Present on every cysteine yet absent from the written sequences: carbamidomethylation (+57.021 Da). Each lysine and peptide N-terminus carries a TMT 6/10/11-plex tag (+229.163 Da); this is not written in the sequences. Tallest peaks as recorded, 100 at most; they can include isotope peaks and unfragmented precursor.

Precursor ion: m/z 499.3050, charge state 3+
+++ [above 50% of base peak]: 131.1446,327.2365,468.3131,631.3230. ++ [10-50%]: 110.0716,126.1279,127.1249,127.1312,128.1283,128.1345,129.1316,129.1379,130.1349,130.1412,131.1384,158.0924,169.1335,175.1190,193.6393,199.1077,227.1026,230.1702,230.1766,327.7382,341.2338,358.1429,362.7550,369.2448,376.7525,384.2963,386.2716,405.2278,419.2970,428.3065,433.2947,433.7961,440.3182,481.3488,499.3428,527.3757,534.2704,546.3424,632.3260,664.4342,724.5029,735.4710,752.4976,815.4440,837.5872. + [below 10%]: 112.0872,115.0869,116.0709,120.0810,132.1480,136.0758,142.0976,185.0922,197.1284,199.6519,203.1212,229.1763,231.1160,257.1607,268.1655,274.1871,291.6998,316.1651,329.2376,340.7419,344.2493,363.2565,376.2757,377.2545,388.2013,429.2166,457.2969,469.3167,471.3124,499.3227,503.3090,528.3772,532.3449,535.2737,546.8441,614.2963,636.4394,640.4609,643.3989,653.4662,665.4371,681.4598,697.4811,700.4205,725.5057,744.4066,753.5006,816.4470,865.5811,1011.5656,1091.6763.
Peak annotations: Imm-R-NH3 112.09, tag reporter 126.13, tag reporter 127.12, tag reporter 127.13, tag reporter 128.13, tag reporter 128.13, tag reporter 129.13, tag reporter 129.14, tag reporter 130.13, tag reporter 130.14, tag reporter 131.14, tag reporter 131.14, tag reporter+i 132.15, y1-NH3 158.09, internal-VP-CO 169.13, y1 175.12, b1(2+) 193.64, internal-VP 197.13, internal-PE-CO 199.11, internal-MV-CO 203.12, internal-PE 227.10, intact tag 230.17, internal-MV 231.12, y2-NH3 257.16, internal-PVA 268.17, y2 274.19, b3(2+) 291.70, y5(2+) 316.17, b4(2+) 341.23, internal-PEM 358.14, b5(2+) 376.75, b5(2+)+i 377.25, b1 386.27, y3-NH3 388.20, y3 405.23, b6(2+) 433.29, b6(2+)+i 433.80, b2-NH3 468.31, b2-NH3+i 469.32, y4 534.27, y4+i 535.27, b8(2+) 546.34, b8(2+)+i 546.84, y5-NH3 614.30, y5 631.32, y5+i 632.33, a4 653.47, b4-NH3 664.43, b4-NH3+i 665.44, b4 681.46, a5 724.50, a5+i 725.51, b5-NH3 735.47, y6 744.41, b5 752.50, b5+i 753.50, y7 815.44, y7+i 816.45, a6 837.59, b6 865.58, y9 1011.57, b8 1091.68
Peptide matches:
1. RVPVALPEMVR (0.99)
PTMs: only the fixed ones; Monoisotopic mass: 1494.8907 Da; Matched intensity: 70%; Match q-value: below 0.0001; Source protein: Spermatogenesis-associated protein 20 (SPATA20, Q8TB22); Order taken from the database: none

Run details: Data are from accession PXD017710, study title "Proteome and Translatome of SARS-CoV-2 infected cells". The biological source of the sample is Homo sapiens. Recorded for this sample: run type: fraction series; material: cells; fraction: 7. Protein cleavage by trypsin. Which instrument and fragmentation? Q Exactive HF and HCD.